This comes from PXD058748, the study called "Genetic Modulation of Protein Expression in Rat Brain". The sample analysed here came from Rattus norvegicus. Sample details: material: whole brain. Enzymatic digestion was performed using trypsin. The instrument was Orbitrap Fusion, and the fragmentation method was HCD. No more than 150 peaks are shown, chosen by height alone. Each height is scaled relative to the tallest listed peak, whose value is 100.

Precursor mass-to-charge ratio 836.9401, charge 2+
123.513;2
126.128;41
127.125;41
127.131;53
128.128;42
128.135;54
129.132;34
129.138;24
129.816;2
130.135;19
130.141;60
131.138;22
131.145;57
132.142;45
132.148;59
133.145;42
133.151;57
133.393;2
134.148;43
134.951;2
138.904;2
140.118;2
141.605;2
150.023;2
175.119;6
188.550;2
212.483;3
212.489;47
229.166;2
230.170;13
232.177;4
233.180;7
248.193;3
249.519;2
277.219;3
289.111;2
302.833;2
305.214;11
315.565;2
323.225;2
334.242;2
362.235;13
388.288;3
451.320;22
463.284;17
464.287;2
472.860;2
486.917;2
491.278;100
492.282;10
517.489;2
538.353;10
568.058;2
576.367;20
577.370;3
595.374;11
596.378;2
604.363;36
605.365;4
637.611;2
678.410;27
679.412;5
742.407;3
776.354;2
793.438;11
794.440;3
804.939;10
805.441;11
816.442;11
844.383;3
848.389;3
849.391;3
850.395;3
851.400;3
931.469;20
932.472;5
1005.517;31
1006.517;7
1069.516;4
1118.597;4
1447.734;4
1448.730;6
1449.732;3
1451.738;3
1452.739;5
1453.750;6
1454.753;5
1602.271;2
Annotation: 126.13 = tag reporter; 127.13 = tag reporter; 127.13 = tag reporter; 128.13 = tag reporter; 128.14 = tag reporter; 129.13 = tag reporter; 129.14 = tag reporter; 130.14 = tag reporter; 130.14 = tag reporter; 131.14 = tag reporter; 131.15 = tag reporter; 132.14 = tag reporter; 132.15 = tag reporter; 133.15 = tag reporter; 133.15 = tag reporter; 134.15 = tag reporter; 305.21 = whole tag; 334.24 = a1; 362.24 = b1; 451.32 = y1; 463.28 = a2; 464.29 = a2 iso1; 491.28 = b2; 492.28 = b2 iso1; 538.35 = y2; 576.37 = a3; 577.37 = a3 iso1; 595.37 = y3; 596.38 = y3 iso1; 604.36 = b3; 605.37 = b3 iso1; 678.41 = y4-CH4SO; 679.41 = y4-CH4SO iso1; 742.41 = y4; 793.44 = y5-CH4SO; 794.44 = y5-CH4SO iso1; 804.94 = parent-CH4SO^2+; 805.44 = parent-CH4SO^2+ iso1; 816.44 = b5; 931.47 = b6; 932.47 = b6 iso1; 1005.52 = y7-CH4SO; 1006.52 = y7-CH4SO iso1; 1069.52 = y7; 1118.60 = y8-CH4SO
Match: (+304.21)-GEIPDDM(+15.99)GSK(+304.21)
Probability: 99%
Modifications: a TMTpro tag on the N-terminus, oxidation on M7 and a TMTpro tag on K10 | Calculated monoisotopic mass: 1671.8635 Da | Explained intensity: 86% | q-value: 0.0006 | From protein: Disks large homolog 1 (Dlg1, Q62696) | Location: 668-677 | Taxon: Rattus norvegicus | Stretches of unproven order: P4-D5